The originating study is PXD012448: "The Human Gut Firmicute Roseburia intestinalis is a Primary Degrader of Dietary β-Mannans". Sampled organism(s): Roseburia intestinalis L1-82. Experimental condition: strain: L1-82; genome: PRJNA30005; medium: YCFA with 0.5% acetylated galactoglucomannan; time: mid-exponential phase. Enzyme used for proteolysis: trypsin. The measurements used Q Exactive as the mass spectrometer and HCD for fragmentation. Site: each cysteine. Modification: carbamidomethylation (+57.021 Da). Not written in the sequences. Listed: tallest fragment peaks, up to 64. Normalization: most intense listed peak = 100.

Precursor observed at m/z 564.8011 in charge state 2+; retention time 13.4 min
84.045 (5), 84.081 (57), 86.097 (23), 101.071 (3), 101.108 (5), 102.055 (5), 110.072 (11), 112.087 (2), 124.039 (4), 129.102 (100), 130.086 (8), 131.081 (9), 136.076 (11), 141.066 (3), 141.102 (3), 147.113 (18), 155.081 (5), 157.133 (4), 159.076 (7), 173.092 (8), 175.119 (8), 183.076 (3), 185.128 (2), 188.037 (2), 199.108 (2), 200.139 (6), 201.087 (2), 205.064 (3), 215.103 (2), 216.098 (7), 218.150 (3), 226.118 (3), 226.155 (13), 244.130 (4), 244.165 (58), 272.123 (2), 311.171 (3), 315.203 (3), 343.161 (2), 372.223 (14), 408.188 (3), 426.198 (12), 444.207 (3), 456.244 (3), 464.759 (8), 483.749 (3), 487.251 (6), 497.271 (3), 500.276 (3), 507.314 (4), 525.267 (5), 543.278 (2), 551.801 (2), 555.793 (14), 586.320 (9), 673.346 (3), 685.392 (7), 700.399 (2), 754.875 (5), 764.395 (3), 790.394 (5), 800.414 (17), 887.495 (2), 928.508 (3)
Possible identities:
1. EAKDVVDGAPK, 99%
Mods: none
Formula: C48H81N13O18
Mass error: +4.8 ppm
Matched intensity: 72%
Cleavages seen: 10 of 10
Protein match: Large ribosomal subunit protein bL12 (rplL, C7G6S2)
Taxon: Roseburia intestinalis
Observed mass: 1127.588 Da
What each peak is: 147.11 y1; 244.17 y2; 315.20 y3; 372.22 y4; 487.25 y5; 244.13 y5^2; 586.32 y6; 685.39 y7; 800.41 y8; 928.51 y9; 464.76 y9^2; 500.28 y10^2; 201.09 b2; 444.21 b4; 543.28 b5; 129.10 y1-H2O; 130.09 y1-NH3; 226.16 y2-H2O; 456.24 y9-NH3^2; 183.08 b2-H2O; 311.17 b3-H2O; 426.20 b4-H2O; 525.27 b5-H2O; 102.06 a1; 173.09 a2; 555.79 prec-H2O^2; 226.12 int. GAP; 272.12 int. VDG; 343.16 int. VDGA; 84.05 imm E-H2O; 84.08 imm K-NH3; 101.11 imm K